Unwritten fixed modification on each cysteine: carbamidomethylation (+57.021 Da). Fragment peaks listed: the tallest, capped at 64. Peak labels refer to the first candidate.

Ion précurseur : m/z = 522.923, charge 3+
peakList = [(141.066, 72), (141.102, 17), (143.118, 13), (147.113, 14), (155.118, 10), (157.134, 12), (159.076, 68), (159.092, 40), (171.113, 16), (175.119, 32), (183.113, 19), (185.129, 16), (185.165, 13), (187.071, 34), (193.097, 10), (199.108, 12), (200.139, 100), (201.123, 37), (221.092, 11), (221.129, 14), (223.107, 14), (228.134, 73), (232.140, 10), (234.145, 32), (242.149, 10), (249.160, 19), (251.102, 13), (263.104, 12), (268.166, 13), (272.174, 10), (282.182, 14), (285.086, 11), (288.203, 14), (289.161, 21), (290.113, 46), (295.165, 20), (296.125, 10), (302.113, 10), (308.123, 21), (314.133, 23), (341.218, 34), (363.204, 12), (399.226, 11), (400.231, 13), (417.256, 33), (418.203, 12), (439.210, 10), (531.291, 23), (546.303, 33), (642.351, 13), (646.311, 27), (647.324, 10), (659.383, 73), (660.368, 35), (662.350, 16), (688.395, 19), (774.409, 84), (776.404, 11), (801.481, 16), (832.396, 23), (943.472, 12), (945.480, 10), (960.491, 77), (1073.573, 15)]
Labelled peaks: {"y1": 147.113, "a2": 159.076, "imm. W": 159.092, "b2": 187.071, "internal GSY-H2O": 290.113, "internal GSY": 308.123, "y3-NH3": 400.231, "y3": 417.256, "y4": 546.303, "y5-NH3": 642.351, "y5": 659.383, "y6": 774.409, "y7": 960.491, "y8": 1073.573}
Peptide matches:
1. GEGSYLWDIENRK (high, 99%)
Chemical formula: C69H103N19O23
Share of listed intensity explained: 36%
Protein match: acetylornithine transaminase (MMYC01_207938, A0A175W3Z3)
Residues: 82-94
Species: Madurella mycetomatis
Residues the ladder does not order: G1-E2, G3-Y5, N11-R12

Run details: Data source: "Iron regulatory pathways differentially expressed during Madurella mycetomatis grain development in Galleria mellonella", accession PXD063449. Taxon: Madurella mycetomatis. enzyme=trypsin. Precursors were fragmented using HCD; instrument: Q Exactive.